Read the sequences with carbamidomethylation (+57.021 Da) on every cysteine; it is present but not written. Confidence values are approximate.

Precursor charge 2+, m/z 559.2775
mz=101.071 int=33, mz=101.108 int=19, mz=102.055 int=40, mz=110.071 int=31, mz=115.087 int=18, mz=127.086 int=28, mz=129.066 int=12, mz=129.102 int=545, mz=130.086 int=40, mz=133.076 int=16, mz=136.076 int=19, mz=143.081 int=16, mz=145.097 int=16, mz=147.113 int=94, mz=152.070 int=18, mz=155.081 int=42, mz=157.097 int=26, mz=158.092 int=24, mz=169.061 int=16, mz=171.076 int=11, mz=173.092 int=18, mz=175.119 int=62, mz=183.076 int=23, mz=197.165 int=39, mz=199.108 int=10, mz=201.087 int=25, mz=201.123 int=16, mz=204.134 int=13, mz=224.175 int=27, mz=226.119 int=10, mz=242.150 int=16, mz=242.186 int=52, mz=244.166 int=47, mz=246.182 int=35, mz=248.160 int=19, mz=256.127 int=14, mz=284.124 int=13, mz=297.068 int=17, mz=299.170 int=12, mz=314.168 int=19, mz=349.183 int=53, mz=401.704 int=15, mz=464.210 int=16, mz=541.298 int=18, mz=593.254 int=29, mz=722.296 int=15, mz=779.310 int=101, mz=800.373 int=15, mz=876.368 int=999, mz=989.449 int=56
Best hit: KLPGEEDSSR [99%]
PTMs: none
Mass error: -0.6 ppm
Matched intensity: 55%
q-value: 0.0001
From protein: Titin isoform X1 (ttn.2, A0AC58GHF7)
Location: 31764-31773
Peaks accounted for: 175.119 [y1+], 349.183 [y3+], 464.210 [y4+], 593.254 [y5+], 722.296 [y6+], 779.310 [y7+], 876.368 [y8+], 989.449 [y9+], 242.186 [b2+], 158.092 [y1-NH3+], 224.175 [b2-H2O+], 101.108 [a1+], 127.086 [internal PG-CO], 155.081 [internal PG], 284.124 [internal PGE], 102.055 [imm. E]

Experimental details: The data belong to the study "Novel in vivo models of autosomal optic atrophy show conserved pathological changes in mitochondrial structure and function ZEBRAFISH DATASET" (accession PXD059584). Taxon: Danio rerio. The digestion used trypsin. The instrument used was Q Exactive. Charge deconvolution was applied to those fragments whose charge was readable.